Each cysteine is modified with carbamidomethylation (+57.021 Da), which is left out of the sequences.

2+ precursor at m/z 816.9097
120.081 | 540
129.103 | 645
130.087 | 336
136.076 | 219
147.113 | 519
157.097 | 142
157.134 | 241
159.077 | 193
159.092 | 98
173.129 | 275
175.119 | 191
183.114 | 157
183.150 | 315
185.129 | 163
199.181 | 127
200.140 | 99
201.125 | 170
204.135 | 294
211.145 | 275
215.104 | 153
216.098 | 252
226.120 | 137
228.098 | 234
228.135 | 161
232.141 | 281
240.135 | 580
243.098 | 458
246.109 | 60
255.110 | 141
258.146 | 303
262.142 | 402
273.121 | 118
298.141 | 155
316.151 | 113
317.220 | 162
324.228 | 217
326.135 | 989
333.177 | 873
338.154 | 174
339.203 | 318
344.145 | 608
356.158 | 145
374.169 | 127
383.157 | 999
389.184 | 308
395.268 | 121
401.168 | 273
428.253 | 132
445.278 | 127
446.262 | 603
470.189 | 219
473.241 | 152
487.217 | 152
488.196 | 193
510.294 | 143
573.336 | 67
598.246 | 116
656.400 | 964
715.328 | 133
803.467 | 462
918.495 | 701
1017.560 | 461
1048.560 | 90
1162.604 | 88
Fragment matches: [(120.081, "immonium F"), (129.103, "y1-H2O"), (130.087, "y1-NH3"), (147.113, "y1"), (157.134, "internal IA-CO"), (159.077, "internal TG"), (173.129, "internal VT-CO"), (183.114, "internal VT-H2O"), (183.150, "internal PI-CO"), (185.129, "internal IA"), (200.140, "internal QV-CO"), (201.125, "internal VT"), (211.145, "internal PI"), (215.104, "a2"), (216.098, "internal SQ"), (228.098, "internal TGS-H2O"), (228.135, "internal QV"), (240.135, "internal VTG-H2O"), (243.098, "b2"), (246.109, "internal TGS"), (255.110, "internal GSQ-H2O"), (258.146, "internal VTG"), (262.142, "y2"), (273.121, "internal GSQ"), (316.151, "a3"), (324.228, "internal PII"), (326.135, "b3-H2O"), (333.177, "y3"), (344.145, "b3"), (374.169, "internal TGSQ"), (383.157, "b4-H2O"), (395.268, "internal PIIA"), (401.168, "b4"), (428.253, "y4-H2O"), (446.262, "y4"), (470.189, "b5-H2O"), (473.241, "internal DFPI"), (488.196, "b5"), (510.294, "internal PIIAD"), (598.246, "b6-H2O"), (656.400, "y6"), (715.328, "b7"), (803.467, "y7"), (918.495, "y8"), (1017.560, "y9")]
Top hit: (+27.99)-DVTGSQVDFPIIADK (fairly confident)
Modifications: formylation on the N-terminus
Elemental formula: C72H113N17O26
Calculated monoisotopic mass: 1631.8043 Da
Precursor error: +0.4 ppm
Matched intensity: 82%
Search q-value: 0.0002
Source protein: Thioredoxin domain-containing protein (SMACR_07435, A0A8S8ZLW2)
Position in protein: 93-107
Species: Sordaria macrospora
Residues the ladder does not order: D1-V2, P10-I11

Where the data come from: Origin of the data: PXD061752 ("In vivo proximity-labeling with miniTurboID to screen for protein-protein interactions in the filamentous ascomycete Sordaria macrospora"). Sample from Sordaria macrospora. Enzymatic digestion was performed using trypsin. These spectra were measured on Q Exactive HF. These are deconvoluted peaks, so an ion of higher charge, the precursor included, can appear at its 1+ m/z.